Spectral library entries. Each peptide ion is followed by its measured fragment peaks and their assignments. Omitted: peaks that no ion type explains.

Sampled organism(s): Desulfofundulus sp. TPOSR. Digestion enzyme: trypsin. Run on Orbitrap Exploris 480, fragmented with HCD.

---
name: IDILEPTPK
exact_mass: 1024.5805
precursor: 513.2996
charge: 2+
mz: [129.103, 130.086, 199.181, 201.124, 226.158, 227.176, 229.119, 243.136, 244.166, 342.204, 424.257, 442.268, 471.249, 553.301, 571.310, 684.395, 797.480, 894.498, 912.514]
intensity: [8, 10, 12, 42, 5, 7, 59, 6, 49, 23, 29, 54, 8, 26, 33, 82, 68, 6, 100]
ann: ["y1-H2O", "y1-NH3", "internal IL-CO", "a2", "y2-H2O", "internal IL", "b2", "internal LE", "y2", "b3", "y4-H2O", "y4", "internal DILE", "y5-H2O", "y5", "y6", "y7", "y8-H2O", "y8"]
Confidence: very high

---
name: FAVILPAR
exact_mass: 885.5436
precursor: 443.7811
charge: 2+
mz: [120.081, 143.119, 169.098, 171.113, 175.120, 199.181, 227.176, 284.199, 318.182, 325.202, 326.184, 343.210, 403.274, 431.267, 439.268, 456.295, 569.379, 739.486]
intensity: [52, 3, 1, 2, 11, 6, 7, 4, 18, 2, 12, 43, 3, 3, 2, 56, 100, 48]
ann: ["Imm-F", "internal AV-CO", "internal PA", "internal AV", "y1", "internal IL-CO", "internal IL", "internal AVI", "b3", "y3-H2O", "y3-NH3", "y3", "a4", "b4", "y4-NH3", "y4", "y5", "y7"]
Confidence: very high

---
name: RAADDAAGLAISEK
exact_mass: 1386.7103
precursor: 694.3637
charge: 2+
mz: [129.103, 130.087, 147.113, 217.083, 258.147, 276.158, 363.189, 364.670, 414.212, 421.213, 456.731, 476.276, 529.237, 547.311, 671.318, 685.362, 685.855, 717.413, 728.333, 813.428, 841.415, 859.493, 884.463, 912.457, 974.516, 997.547, 1025.540, 1094.569, 1112.570, 1241.612]
intensity: [41, 15, 42, 8, 13, 15, 74, 7, 24, 32, 36, 22, 33, 14, 8, 31, 44, 9, 49, 13, 47, 17, 13, 100, 14, 29, 54, 9, 19, 32]
ann: ["y1-H2O", "y1-NH3", "y1", "internal SE", "y2-H2O", "y2", "y3", "b8²⁺", "b4", "b9²⁺", "b10²⁺", "y4", "b5", "y5", "b7", "precursor-H2O²⁺", "precursor-NH3²⁺", "y7", "b8", "a9", "b9", "y9", "a10", "b10", "y10", "a11", "b11", "b12-H2O", "b12", "b13"]
Confidence: very high

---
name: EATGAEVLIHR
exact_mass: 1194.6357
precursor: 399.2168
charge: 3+
mz: [101.071, 102.055, 129.066, 159.077, 173.093, 175.120, 183.077, 201.088, 201.124, 229.119, 230.114, 258.110, 312.179, 319.212, 341.147, 359.157, 374.730, 383.735, 419.251, 425.264, 447.763, 538.349, 637.418, 766.461]
intensity: [12, 28, 20, 20, 33, 28, 22, 21, 29, 17, 13, 23, 59, 15, 11, 11, 20, 12, 18, 87, 57, 100, 55, 24]
ann: ["internal GA-CO", "a1", "internal GA", "internal TG", "a2", "y1", "b2-H2O", "b2", "internal EV-CO", "internal EV", "internal ATG", "internal GAE", "y2", "y5²⁺", "b4-H2O", "b4", "y6-H2O²⁺", "y6²⁺", "y7²⁺", "y3", "y8²⁺", "y4", "y5", "y6"]
Confidence: high

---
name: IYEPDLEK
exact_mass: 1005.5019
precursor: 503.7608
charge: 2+
mz: [102.056, 129.103, 130.087, 136.076, 147.114, 249.161, 276.158, 277.158, 389.243, 455.214, 601.321, 712.353, 730.367, 893.432]
intensity: [26, 26, 11, 100, 12, 49, 16, 15, 13, 10, 64, 32, 34, 42]
ann: ["Imm-E", "y1-H2O", "y1-NH3", "Imm-Y", "y1", "a2", "y2", "b2", "y3", "internal EPDL", "y5", "y6-H2O", "y6", "y7"]
Confidence: very high

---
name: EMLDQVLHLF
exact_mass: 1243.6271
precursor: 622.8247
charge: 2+
mz: [110.072, 233.097, 251.153, 416.234, 529.323, 628.377, 871.473, 984.553]
intensity: [41, 100, 88, 70, 45, 42, 81, 63]
ann: ["Imm-H", "a2", "internal LH", "y3", "y4", "y5", "y7", "y8"]
Confidence: very high